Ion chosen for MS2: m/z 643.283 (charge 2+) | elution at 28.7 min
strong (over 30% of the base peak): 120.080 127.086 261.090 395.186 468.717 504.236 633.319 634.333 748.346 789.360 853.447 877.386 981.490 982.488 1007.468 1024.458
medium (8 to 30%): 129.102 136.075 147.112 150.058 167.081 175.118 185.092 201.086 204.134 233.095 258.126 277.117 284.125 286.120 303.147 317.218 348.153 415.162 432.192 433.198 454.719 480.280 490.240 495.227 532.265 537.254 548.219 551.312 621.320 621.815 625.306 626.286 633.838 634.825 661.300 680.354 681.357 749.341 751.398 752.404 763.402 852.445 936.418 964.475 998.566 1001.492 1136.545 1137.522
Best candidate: GHEHSIQFAEM
ID confidence: confident
Mods: none
Chemical formula: C55H80N16O18S
Theoretical neutral mass: 1284.5557 Da
Backbone bonds with an ion: 6 of 10
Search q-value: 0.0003
Peptide ends: one end was not made by the enzyme
Residues whose order the peaks leave open: G1-S5
Assignments: [(120.080, "immonium F"), (261.090, "y2-18"), (468.717, "b8(2+)"), (395.186, "b7(2+)"), (789.360, "b7"), (504.236, "b9(2+)"), (1007.468, "b9"), (150.058, "y1"), (936.418, "b8"), (348.153, "int FAE"), (661.300, "b6"), (495.227, "b9-18(2+)"), (548.219, "b5")]

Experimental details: The sample was sourced from Homo sapiens. Sample conditions: material: colon biopsy tissue; clinical group: severe ulcerative colitis; treatment: none (no infliximab history). enzyme=trypsin. Acquired on Orbitrap Exploris 480 with HCD.